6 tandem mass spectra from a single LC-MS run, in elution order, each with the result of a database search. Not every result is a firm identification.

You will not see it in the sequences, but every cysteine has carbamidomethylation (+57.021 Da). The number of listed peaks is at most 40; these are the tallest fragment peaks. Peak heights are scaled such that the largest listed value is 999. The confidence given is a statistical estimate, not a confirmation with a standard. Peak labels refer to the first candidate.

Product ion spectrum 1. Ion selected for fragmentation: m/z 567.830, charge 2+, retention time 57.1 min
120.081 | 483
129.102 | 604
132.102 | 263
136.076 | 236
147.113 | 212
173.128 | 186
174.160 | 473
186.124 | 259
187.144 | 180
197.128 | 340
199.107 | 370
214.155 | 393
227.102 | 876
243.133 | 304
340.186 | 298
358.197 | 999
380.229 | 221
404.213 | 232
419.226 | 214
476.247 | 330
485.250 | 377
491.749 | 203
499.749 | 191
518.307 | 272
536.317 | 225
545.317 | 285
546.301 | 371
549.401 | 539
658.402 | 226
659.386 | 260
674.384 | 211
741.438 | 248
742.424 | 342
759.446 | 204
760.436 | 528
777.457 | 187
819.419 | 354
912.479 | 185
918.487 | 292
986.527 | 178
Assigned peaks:
358.197,y(3)
760.436,b(7)-NH3
214.155,a(2)
546.301,b(5)-NH3
243.133,y(2)-H2O
340.186,y(3)-H2O
545.317,b(5)-H2O
132.102,y(1)
659.386,b(6)-NH3
658.402,b(6)-H2O
380.229,b(7)-H2O++
759.446,b(7)-H2O
777.457,b(7)
986.527,b(9)-NH3
Interpretation: QILAHLTPEL - 60%

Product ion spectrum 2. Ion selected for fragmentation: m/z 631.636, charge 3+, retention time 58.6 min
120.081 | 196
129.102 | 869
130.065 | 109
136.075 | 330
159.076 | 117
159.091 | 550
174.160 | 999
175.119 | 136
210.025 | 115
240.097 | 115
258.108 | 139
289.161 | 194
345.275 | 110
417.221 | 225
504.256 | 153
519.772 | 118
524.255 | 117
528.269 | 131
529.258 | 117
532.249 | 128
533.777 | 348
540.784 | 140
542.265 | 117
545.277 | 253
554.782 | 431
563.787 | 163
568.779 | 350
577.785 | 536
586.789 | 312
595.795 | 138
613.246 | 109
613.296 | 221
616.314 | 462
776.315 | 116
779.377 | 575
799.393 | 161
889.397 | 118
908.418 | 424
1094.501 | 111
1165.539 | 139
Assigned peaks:
779.377,y(7)
159.091,immonium W
616.314,y(6)
908.418,y(8)
136.075,immonium Y
545.277,y(5)
417.221,y(4)
289.161,y(3)
799.393,b(8)
1165.539,y(10)
175.119,y(1)
529.258,b(5)
159.076,b(2)
1094.501,y(9)
Interpretation: SAEQLAQAWEYAQQGGR - 99%
PTMs: none
Chemical formula: C81H121N25O28
Cleavages seen: 11 of 16

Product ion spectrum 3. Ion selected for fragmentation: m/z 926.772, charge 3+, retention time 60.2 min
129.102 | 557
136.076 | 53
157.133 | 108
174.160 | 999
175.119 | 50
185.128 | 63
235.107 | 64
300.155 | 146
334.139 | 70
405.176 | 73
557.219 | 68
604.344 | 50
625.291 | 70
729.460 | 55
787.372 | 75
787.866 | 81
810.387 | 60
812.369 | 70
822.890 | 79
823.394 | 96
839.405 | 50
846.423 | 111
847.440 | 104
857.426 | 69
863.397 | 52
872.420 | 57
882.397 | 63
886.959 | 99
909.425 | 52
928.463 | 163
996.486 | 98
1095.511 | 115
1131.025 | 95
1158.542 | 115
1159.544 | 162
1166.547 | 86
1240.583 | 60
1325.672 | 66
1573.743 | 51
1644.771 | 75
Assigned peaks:
300.155,b(3)
1095.511,y(20)++
157.133,a(2)
823.394,y(15)++ isotope
1131.025,y(21)++
1166.547,y(22)++
822.890,y(15)++
787.372,y(14)++
1644.771,y(15)
405.176,int. DFAA
334.139,int. DFA
185.128,b(2)
872.420,y(16)++
729.460,y(6)
1573.743,y(14)
175.119,y(1)
Interpretation: AIDFAATDETVAAADNDQDDKLDVVR - 90%
PTMs: none
Chemical formula: C116H184N32O47
Cleavages seen: 10 of 25
Protein: Ribosome hibernation promoting factor (raiA, A0A241RMV1)
Protein positions: 107-132

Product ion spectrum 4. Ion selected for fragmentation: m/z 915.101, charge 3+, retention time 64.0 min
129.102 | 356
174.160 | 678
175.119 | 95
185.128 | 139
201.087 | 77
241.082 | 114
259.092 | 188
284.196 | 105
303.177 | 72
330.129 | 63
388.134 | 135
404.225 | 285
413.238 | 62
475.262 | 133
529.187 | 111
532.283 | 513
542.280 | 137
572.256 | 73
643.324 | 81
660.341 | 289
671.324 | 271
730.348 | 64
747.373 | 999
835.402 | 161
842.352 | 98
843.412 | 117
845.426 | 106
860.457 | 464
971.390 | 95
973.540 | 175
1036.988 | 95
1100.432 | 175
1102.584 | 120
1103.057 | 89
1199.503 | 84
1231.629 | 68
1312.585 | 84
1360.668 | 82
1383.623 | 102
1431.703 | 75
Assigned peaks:
747.373,y(7)
532.283,y(5)
860.457,y(8)
660.341,y(6)
404.225,y(3)
671.324,b(6)
259.092,int. EE
973.540,y(9)
185.128,b(2)
542.280,b(5)
388.134,int. EEE
475.262,y(4)
1102.584,y(10)
241.082,int. EE-H2O
529.187,int. PSDND
284.196,b(3)
1383.623,b(13)
1036.988,y(19)++
175.119,y(1)
1312.585,b(12)
1199.503,b(11)
1360.668,y(12)
201.087,int. AE
1431.703,y(13)
303.177,y(2)
1231.629,y(11)
730.348,y(7)-NH3
330.129,int. AEE
413.238,b(4)
Interpretation: ALVEEEPSDNDLAEEELLSQGATQR - 99%
PTMs: none
Chemical formula: C113H183N31O48
Cleavages seen: 19 of 24

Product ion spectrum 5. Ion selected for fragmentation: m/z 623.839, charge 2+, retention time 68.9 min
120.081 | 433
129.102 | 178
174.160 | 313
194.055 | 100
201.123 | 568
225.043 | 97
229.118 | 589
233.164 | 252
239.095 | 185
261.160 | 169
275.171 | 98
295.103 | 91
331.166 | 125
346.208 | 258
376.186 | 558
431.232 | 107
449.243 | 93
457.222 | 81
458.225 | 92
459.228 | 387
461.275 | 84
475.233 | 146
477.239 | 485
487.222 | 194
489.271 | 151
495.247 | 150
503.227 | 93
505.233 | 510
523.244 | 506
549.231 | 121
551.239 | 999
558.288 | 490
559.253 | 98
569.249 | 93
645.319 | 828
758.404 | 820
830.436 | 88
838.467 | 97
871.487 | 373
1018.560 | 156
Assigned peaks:
645.319,y(7)
758.404,y(8)
229.118,b(2)
201.123,a(2)
376.186,b(3)
558.288,y(6)
120.081,immonium F
871.487,y(9)
346.208,y(4)
233.164,int. IF-CO
129.102,y(1)-H2O
261.160,int. IF
1018.560,y(10)
489.271,b(4)
275.171,y(3)
461.275,a(4)
Interpretation: DIFLLSPDAGAK - 90%
PTMs: none
Chemical formula: C57H91N13O18
Cleavages seen: 7 of 11

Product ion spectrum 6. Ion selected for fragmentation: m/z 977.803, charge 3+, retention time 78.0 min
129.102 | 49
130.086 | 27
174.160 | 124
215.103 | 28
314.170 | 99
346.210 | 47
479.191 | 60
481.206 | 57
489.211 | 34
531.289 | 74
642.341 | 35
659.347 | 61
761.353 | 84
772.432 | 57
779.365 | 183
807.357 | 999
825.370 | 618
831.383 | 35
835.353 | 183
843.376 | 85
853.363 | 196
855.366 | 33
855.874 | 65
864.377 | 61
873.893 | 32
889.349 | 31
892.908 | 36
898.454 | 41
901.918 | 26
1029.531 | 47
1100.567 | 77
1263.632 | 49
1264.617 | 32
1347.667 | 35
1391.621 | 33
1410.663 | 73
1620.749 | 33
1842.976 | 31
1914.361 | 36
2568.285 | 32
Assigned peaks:
314.170,b(3)
1100.567,y(10)
531.289,y(5)
1410.663,y(12)
659.347,y(6)
772.432,y(7)
1263.632,y(11)
129.102,y(1)-H2O
346.210,y(3)
1029.531,y(9)
642.341,b(7)
1391.621,b(14)-NH3
215.103,b(2)
130.086,y(1)-NH3
Interpretation: VDVVTGATESSNTFIM(+15.99)YAEQLQNAAQK - 90%
PTMs: oxidation on M16
Chemical formula: C125H199N33O46S
Cleavages seen: 11 of 26

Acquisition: Digestion enzyme: trypsin. These spectra were measured on Q Exactive HF.